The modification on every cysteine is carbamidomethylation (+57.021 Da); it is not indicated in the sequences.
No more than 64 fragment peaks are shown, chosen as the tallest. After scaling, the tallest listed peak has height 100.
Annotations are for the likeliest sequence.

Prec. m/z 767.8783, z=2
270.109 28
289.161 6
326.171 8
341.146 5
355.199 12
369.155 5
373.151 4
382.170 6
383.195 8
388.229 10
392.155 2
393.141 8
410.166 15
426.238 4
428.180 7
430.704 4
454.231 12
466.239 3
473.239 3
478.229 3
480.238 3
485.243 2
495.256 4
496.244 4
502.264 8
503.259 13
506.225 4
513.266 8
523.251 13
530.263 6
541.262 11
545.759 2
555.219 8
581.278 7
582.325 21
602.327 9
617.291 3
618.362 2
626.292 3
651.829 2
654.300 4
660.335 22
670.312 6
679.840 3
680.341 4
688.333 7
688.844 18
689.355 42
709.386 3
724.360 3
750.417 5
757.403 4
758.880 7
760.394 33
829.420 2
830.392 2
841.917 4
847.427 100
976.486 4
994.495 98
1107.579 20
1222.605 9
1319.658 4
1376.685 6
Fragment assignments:
mz,ion
289.161,y2
388.229,y3
503.259,y4
602.327,y5
689.355,y6
760.394,y7
847.427,y8
994.495,y9
1107.579,y10
1222.605,y11
1319.658,y12
660.335,y12++
1376.685,y13
688.844,y13++
724.360,y14++
428.180,b5
541.262,b6
688.333,b7
485.243,y4-H2O
829.420,y8-H2O
830.392,y8-NH3
976.486,y9-H2O
679.840,y13-H2O++
410.166,b5-H2O
523.251,b6-H2O
670.312,b7-H2O
513.266,a6
758.880,p-H2O++
270.109,GPD internal
326.171,PDL internal
341.146,AGPD internal
383.195,GPDL internal
473.239,PDLF internal
680.341,y13-H2O++ iso1
ID: SAGPDLFSASVDVNR (confidence 0.99)
Modified residues: none; Formula: C65H103N19O24; Precursor mass error: -0.2 ppm; Matched intensity: 77%; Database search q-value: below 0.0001

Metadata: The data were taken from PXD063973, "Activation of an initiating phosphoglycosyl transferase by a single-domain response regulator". Source species: Myxococcus xanthus DK 1622. Sample details: strain: DK1622 background; material: cells. Protease used: trypsin. Which instrument and fragmentation? Orbitrap Exploris 480 and HCD.